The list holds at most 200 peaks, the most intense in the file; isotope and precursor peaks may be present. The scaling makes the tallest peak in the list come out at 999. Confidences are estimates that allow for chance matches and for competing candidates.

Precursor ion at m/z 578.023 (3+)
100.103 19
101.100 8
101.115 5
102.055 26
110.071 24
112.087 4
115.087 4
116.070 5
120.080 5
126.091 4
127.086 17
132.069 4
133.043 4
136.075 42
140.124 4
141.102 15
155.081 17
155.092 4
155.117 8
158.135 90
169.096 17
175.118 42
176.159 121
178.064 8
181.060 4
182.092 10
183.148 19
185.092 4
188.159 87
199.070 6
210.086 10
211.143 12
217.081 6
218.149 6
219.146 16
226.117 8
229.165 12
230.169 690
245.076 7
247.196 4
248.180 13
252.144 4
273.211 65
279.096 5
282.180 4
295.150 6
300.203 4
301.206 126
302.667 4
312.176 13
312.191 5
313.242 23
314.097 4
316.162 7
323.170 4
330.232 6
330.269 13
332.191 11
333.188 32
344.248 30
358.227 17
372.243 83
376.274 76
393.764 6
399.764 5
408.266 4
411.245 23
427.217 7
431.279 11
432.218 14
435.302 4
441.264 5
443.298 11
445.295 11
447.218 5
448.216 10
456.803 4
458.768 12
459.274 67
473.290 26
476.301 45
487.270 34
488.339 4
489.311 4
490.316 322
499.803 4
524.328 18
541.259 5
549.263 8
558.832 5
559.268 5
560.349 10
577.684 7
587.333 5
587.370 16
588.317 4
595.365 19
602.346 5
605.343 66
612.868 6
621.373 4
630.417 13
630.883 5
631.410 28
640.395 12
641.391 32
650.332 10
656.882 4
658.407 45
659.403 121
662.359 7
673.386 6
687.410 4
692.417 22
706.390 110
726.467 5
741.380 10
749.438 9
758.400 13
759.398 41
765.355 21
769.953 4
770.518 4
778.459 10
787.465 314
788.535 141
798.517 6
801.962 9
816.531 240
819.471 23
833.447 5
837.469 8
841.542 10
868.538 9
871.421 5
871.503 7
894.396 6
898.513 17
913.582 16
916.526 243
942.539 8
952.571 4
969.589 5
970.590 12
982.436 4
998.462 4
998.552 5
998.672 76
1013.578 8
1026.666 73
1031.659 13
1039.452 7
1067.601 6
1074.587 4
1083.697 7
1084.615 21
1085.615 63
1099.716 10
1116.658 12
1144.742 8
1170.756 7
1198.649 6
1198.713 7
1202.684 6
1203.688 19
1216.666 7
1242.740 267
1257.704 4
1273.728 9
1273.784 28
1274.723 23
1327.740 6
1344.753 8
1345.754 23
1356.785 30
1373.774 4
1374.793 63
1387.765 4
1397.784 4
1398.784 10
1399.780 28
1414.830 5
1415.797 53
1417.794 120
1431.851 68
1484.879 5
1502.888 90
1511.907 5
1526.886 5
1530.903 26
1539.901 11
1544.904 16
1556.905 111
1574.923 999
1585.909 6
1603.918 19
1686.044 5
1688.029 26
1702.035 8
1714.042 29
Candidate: [TMT6plex]-AASK[TMT6plex]PLTDNK[TMT6plex]
Est. probability: 99%
PTMs: a TMT 6/10/11-plex tag on the N-terminus, a TMT 6/10/11-plex tag on K4 and a TMT 6/10/11-plex tag on K10 | Molecular formula: C68[13C]12H137N16[15N]3O22 | Calculated monoisotopic mass: 1731.0499 Da | Intensity explained: 43% | Bonds covered: 9 of 9 | Source protein: VWFA domain-containing protein (NEMVEDRAFT_v1g207953, A7S7E3) | Location: 1369-1378 | Protein's organism: Nematostella vectensis | Precursor neutral mass: 1731.047 Da | Residues whose order the peaks leave open: none
Fragment assignments: 230.169 whole tag, 273.211 a1, 301.206 b1, 312.191 internal-PLT, 344.248 a2, 372.243 b2, 376.274 y1, 399.764 b4-18^2, 427.217 internal-PLTD, 431.279 a3, 441.264 b3-18, 458.768 y6^2, 459.274 b3, 473.290 y2-17, 490.316 y2, 541.259 internal-PLTDN, 587.333 y3-18, 588.317 y3-17, 605.343 y3, 612.868 b8-18^2, 706.390 y4, 788.535 a4, 798.517 b4-18, 816.531 b4, 819.471 y5, 898.513 y6-18, 913.582 b5, 916.526 y6, 998.672 a6, 1026.666 b6, 1242.740 b8, 1273.784 y7, 1356.785 b9, 1414.830 y9-17, 1431.851 y9

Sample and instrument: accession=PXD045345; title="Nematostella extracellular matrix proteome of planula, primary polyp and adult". The sample analysed here came from Nematostella vectensis. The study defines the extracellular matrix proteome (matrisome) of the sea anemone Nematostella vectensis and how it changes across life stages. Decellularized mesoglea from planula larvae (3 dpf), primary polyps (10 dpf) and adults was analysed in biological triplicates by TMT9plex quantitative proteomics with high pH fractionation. The digest was prepared with trypsin. The instrument used was Q Exactive.